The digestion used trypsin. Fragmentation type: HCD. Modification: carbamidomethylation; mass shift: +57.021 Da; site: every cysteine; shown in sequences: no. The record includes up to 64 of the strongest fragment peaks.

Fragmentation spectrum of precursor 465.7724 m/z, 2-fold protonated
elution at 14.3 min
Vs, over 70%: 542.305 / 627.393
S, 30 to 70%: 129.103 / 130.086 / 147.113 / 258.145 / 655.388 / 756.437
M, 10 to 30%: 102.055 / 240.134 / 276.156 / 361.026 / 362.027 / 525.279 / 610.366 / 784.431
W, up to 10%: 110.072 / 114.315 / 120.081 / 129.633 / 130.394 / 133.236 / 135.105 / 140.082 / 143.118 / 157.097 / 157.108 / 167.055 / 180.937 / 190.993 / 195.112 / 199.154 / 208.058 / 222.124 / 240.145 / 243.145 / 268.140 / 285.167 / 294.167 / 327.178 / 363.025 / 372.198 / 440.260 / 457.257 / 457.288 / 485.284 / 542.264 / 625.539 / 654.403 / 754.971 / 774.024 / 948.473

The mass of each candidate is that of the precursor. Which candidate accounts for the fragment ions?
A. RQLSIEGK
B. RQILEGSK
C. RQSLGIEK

C
Matched fragment ions of the b and y series: 5 for A, 3 for B and 9 for C.

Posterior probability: 99%
Peaks accounted for:
- 102.06: imm(E)
- 129.10: y1-18
- 130.09: y1-17
- 147.11: y1
- 243.15: b4(2+)
- 258.15: y2-18
- 268.14: b2-17
- 276.16: y2
- 285.17: b2
- 372.20: b3
- 457.26: p-17(2+)
- 457.29: a4
- 485.28: b4
- 525.28: b5-17
- 542.31: b5
- 627.39: a6
- 655.39: b6
- 756.44: a7
- 784.43: b7